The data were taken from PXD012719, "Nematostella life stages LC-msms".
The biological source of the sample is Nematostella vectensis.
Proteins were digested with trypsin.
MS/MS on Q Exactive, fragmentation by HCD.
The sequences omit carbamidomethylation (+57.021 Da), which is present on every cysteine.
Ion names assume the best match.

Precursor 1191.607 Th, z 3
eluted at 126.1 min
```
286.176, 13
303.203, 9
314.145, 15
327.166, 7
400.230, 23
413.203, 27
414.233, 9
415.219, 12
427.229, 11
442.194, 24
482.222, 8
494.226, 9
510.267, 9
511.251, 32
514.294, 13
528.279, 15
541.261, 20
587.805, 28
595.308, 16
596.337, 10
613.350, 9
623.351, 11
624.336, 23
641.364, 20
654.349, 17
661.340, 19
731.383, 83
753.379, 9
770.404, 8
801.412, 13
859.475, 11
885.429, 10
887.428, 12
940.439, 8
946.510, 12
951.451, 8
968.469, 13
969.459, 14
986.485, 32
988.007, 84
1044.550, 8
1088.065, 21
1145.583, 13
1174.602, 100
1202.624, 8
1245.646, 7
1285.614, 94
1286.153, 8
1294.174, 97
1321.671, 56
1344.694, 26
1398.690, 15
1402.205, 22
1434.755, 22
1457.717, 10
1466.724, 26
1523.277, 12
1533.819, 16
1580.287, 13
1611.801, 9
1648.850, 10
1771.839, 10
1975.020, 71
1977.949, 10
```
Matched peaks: y4 (400.230); y7 +PFS (731.383); y8 +K (859.475); y9 +S (946.510); y11 +PM (1174.602); y11²⁺ (587.805); y12 +F (1321.671); y12²⁺ (661.340); y13 +I (1434.755); y14 +V (1533.819); y15 +D (1648.850); y18 +PTQ (1975.020); y18²⁺ (988.007); y19²⁺ +I (1044.550); y20²⁺ +S (1088.065); y21²⁺ +D (1145.583); y23²⁺ +SL (1245.646); y24²⁺ +P (1294.174); y25²⁺ +T (1344.694); y26²⁺ +D (1402.205); y27²⁺ +E (1466.724); y28²⁺ +L (1523.277); y29²⁺ +N (1580.287); b3 +TLA (286.176); b4 +Q (414.233); b5 +N (528.279); b6 +L (641.364); b7 +E (770.404); b8 +D (885.429); b9 +T (986.485); y27-H2O²⁺ (1457.717); b5-H2O (510.267); b5-NH3 (511.251); b6-H2O (623.351); b6-NH3 (624.336); b7-NH3 (753.379); b9-H2O (968.469); b9-NH3 (969.459); internal-AQN (314.145); internal-PTQ (327.166); internal-PSLD (413.203); internal-LAQN (427.229); internal-PTQD (442.194); internal-PTQDV (541.261); internal-PTQDVI (654.349)
Interpretation: TLAQNLEDTPSLDSIPTQDVIFPMSKPFSPAGR [very strong, 99%]
Chemical formula: C158H250N40O52S
Calculated mass: 3571.7868 Da
Matched intensity: 80%
Source protein: dihydroxy-acid dehydratase (NEMVEDRAFT_v1g239399, A7RMM9)
Position in protein: 346-378
Stretches of unproven order: T1-A3, S11-L12, P16-Q18, P23-M24, P27-S29, P30-R33